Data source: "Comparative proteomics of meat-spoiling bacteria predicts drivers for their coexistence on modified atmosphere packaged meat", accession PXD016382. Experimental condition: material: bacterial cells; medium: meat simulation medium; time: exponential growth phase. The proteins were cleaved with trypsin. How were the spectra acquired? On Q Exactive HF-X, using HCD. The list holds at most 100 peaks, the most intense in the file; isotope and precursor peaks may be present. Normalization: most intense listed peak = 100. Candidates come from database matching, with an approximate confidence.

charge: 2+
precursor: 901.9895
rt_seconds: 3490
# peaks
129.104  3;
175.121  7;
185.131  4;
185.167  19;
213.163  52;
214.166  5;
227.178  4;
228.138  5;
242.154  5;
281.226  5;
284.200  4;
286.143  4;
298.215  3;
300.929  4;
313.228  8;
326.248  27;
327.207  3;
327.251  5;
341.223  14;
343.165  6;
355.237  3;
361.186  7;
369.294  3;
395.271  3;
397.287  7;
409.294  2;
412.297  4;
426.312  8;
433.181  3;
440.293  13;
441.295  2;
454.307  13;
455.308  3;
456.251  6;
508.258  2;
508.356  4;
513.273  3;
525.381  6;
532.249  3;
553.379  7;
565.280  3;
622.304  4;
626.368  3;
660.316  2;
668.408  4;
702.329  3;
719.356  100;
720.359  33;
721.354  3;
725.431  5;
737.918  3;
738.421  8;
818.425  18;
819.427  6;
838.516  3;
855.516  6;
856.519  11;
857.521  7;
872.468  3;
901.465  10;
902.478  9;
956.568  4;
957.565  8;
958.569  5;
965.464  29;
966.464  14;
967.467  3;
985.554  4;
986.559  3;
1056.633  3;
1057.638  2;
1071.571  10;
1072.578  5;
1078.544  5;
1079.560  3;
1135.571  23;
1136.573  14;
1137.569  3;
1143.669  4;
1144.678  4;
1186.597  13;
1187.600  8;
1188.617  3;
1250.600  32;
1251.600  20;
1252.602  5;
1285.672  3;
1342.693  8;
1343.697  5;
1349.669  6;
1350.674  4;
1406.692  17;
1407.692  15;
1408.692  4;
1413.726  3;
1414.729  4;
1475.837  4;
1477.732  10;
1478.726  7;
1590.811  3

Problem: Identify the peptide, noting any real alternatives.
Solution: {"VLLAGVDGIM[Oxidation]VPGGFGER": 0.99}

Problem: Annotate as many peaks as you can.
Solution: {"719.356": "y7", "213.163": "b2", "720.359": "y7 13C", "1250.600": "y12", "965.464": "y9", "326.248": "b3", "1135.571": "y11", "1251.600": "y12 13C", "185.167": "a2", "818.425": "y8", "1406.692": "y14", "1407.692": "y14 13C", "341.223": "int LAGV", "1136.573": "y11 13C", "966.464": "y9 13C", "454.307": "b5", "1186.597": "y12-CH4SO", "1477.732": "y15", "901.465": "y9-CH4SO", "1071.571": "y11-CH4SO", "1342.693": "y14-CH4SO", "426.312": "a5", "1187.600": "y12-CH4SO 13C", "1478.726": "y15 13C", "397.287": "b4", "361.186": "y3", "175.121": "y1", "553.379": "b6", "819.427": "y8 13C", "1349.669": "y13", "343.165": "int AGVD", "525.381": "a6", "242.154": "int LAG", "214.166": "b2 13C", "725.431": "b8", "1252.602": "y12 13C2", "228.138": "int AGV", "327.251": "b3 13C", "1343.697": "y14-CH4SO 13C", "1078.544": "y10", "1072.578": "y11-CH4SO 13C", "985.554": "b10", "622.304": "y6", "668.408": "b7", "1408.692": "y14 13C2", "185.131": "int LA", "1350.674": "y13 13C", "227.178": "int LL", "286.143": "int DGI", "1414.729": "y15-CH4SO 13C", "702.329": "y7-NH3", "433.181": "int DGIM[Oxidation]", "355.237": "int LLAG", "298.215": "int LLA", "1413.726": "y15-CH4SO", "455.308": "b5 13C", "838.516": "b9", "1137.569": "y11 13C2", "565.280": "y5", "1590.811": "y16", "986.559": "b10 13C", "967.467": "y9 13C2", "1285.672": "y13-CH4SO", "508.258": "y4"}

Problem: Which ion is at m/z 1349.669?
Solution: m/z 1349.669 is identified as y13, representing the last 13 residues (VDGIMVPGGFGER), charge 1+.

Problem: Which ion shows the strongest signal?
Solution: m/z 719.356 is assigned as y7, that is, the last 7 residues (PGGFGER), charge 1+.